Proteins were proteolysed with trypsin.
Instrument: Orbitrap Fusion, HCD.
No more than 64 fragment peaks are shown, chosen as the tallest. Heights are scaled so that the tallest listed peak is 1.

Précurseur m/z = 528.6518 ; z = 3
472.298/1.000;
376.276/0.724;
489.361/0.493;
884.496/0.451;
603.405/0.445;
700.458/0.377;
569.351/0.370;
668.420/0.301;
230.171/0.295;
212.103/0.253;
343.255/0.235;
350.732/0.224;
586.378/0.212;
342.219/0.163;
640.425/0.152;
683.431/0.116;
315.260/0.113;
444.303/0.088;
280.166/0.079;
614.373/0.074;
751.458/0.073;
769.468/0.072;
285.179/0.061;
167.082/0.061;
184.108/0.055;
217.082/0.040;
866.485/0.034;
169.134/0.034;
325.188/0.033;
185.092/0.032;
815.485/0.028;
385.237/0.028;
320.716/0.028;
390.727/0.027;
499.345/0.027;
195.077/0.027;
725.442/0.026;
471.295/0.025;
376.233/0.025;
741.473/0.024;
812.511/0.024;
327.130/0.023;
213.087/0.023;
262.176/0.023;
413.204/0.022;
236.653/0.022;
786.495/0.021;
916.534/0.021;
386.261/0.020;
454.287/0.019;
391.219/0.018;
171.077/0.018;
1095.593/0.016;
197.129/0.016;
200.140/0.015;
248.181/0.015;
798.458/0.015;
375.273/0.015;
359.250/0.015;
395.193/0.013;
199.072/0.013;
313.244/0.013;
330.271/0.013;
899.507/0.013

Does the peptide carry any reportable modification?
Yes, a TMT 6/10/11-plex tag on the N-terminus and a TMT 6/10/11-plex tag on K10.

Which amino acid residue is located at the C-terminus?
Lysine, symbol K.

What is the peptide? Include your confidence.
[TMT6plex]-IEPVTDPNLK[TMT6plex]
Estimated confidence: 99%

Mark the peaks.
mz,ion
472.298,b2
376.276,y1
489.361,y2
884.496,b6
603.405,y3
700.458,y4
569.351,b3
668.420,b4
230.171,cleaved tag
212.103,internal PN
343.255,b1
350.732,y4(2+)
586.378,y3-NH3
342.219,y4-NH3(2+)
640.425,a4
683.431,y4-NH3
315.260,a1
444.303,a2
751.458,b5-H2O
769.468,b5
184.108,internal PN-CO
217.082,internal TD
866.485,b6-H2O
169.134,internal PV-CO
325.188,internal PNL
185.092,internal DP-CO
815.485,y5
741.473,a5
327.130,internal DPN
213.087,internal DP
413.204,internal PVTD
916.534,y6
454.287,b2-H2O
1095.593,b8
197.129,internal PV
798.458,y5-NH3
359.250,y1-NH3
199.072,internal TD-H2O
899.507,y6-NH3

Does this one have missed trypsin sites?
No.

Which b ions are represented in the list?
b1, b2, b3, b4, b5, b6 and b8.

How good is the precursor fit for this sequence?
The computed m/z is 528.6518; the error is therefore 0.0 ppm.

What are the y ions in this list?
y1, y2, y3, y4, y5 and y6.